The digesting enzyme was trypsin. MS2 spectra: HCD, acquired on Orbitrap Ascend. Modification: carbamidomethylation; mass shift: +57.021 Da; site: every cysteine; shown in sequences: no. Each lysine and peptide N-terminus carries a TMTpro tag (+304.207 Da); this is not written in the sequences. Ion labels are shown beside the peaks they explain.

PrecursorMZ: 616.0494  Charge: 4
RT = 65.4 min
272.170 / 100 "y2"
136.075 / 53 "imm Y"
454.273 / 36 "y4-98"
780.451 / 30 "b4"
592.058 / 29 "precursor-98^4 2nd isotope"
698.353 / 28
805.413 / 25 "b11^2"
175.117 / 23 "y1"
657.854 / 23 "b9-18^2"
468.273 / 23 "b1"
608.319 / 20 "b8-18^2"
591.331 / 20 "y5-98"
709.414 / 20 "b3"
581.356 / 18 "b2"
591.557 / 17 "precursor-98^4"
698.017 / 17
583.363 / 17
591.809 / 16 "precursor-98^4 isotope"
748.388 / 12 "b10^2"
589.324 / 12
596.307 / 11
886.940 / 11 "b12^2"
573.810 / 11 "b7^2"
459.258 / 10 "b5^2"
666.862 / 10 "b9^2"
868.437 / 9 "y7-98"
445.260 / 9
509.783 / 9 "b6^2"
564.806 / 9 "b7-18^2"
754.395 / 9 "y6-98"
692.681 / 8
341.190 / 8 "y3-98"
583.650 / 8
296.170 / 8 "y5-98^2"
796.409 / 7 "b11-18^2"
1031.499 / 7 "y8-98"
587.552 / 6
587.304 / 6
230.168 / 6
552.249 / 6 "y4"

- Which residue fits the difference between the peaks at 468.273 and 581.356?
  A difference of 113.083 is observed; it matches leucine or isoleucine (L/I), residue mass 113.084.

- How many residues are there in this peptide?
  It contains 17 residues.

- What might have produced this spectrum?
  YLQAHTQSVYNYHLS[Phospho]PR
Confidence in the match: confident, 99%

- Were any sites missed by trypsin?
  Missed sites: 0.

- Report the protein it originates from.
  ETS domain-containing transcription factor ERF (ERF, P50548, Homo sapiens), residues 313 to 329 (shared; other genes: 1).

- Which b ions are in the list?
  b1, b2, b3, b4, b5, b6, b7, b9, b10, b11 and b12.